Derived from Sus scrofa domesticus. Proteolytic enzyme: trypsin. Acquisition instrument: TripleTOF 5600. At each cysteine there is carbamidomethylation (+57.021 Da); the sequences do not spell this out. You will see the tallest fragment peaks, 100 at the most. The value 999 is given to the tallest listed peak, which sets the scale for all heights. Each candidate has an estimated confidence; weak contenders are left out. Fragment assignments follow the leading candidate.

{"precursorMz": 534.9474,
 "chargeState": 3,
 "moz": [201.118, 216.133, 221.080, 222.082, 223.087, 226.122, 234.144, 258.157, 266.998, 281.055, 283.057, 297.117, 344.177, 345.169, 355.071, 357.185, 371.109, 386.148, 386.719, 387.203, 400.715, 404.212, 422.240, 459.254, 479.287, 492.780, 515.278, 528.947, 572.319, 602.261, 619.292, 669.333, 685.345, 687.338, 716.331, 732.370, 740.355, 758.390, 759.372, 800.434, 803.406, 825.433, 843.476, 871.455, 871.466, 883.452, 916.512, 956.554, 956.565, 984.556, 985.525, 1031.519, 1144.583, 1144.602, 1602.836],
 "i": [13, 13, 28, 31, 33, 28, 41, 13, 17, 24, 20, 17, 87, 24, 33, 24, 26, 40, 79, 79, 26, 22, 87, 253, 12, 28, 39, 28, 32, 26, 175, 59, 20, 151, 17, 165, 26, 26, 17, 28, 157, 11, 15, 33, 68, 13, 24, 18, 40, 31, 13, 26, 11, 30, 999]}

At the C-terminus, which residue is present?
Residue: lysine (K).

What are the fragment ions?
y2-H2O 216.133
y2 234.144
b2 258.157
b6^2 344.177
int. CPQ 386.148
b3 387.203
b7^2 400.715
y4 459.254
b9^2 492.780
prec-H2O^3 528.947
b5 572.319
y5-NH3 602.261
y5 619.292
b6-H2O 669.333
b12^2 685.345
b6 687.338
y6 732.370
b7 800.434
y7 803.406
a8 843.476
b8 871.466
a9 956.554
b9 984.556
y9 1031.519
b10 1144.583
prec 1602.836

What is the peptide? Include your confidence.
RTEKGDLALCPQSK
Certainty: very high

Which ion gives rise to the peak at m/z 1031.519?
m/z 1031.519 = y9; the last 9 residues (DLALCPQSK), charge 1+.

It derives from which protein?
Fibronectin type III domain containing 8 (FNDC8, A0A8D1APK1), residues 129 to 142 (shared; other genes: 1).

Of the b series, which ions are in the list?
b2, b3, b5, b6, b7, b8, b9, b10 and b12.